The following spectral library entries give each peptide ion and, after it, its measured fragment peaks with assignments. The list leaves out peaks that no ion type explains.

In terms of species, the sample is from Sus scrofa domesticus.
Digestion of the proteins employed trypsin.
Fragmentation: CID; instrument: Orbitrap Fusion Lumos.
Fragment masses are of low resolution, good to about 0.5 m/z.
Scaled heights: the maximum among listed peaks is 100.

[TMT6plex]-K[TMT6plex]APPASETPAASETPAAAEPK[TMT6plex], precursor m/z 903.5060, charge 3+
376.11	14	y1
473.25	75	y2
474.27	9	y2 iso1
570.23	12	b7²⁺
584.37	17	y3-H2O
587.35	8	b1
602.32	14	y3
620.91	42	b8²⁺
658.26	24	b2
673.38	29	y4
704.92	43	b10²⁺
734.81	24	y13²⁺
740.22	44	b11²⁺
784.00	31	b12²⁺
839.40	100	b13-H2O²⁺
848.29	80	b13²⁺
912.40	37	y7
913.34	9	y7 iso1
982.86	18	b16²⁺
1013.51	39	y8
1014.40	9	y8 iso1
1018.71	47	b17²⁺
1054.18	46	b18²⁺
1109.78	7	b19-H2O²⁺
1118.79	92	b19²⁺
1125.52	8	y9-NH3
1139.55	17	b7
1142.63	13	y9
1229.59	18	y10
1230.58	8	y10 iso1
1240.69	52	b8
1241.76	13	b8 iso1
1796.92	10	b14
Assignment confidence: very strong

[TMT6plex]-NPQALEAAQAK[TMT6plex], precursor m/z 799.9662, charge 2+
316.18	6	a1
344.14	30	b1
376.30	23	y1
447.24	13	y2
557.33	17	y3-H2O
569.18	12	b3
575.29	12	y3
628.32	12	y4-H2O or y10²⁺
640.33	21	b4
641.30	7	b4 iso1
646.31	18	y4
717.46	40	y5
753.28	22	b5
846.40	26	y6
882.43	26	b6
953.39	19	b7
959.58	26	y7
1024.44	13	b8
1030.59	26	y8
1152.56	15	b9
1223.55	13	b10
1255.66	100	y10
1256.58	10	y10 iso1
Assignment confidence: very strong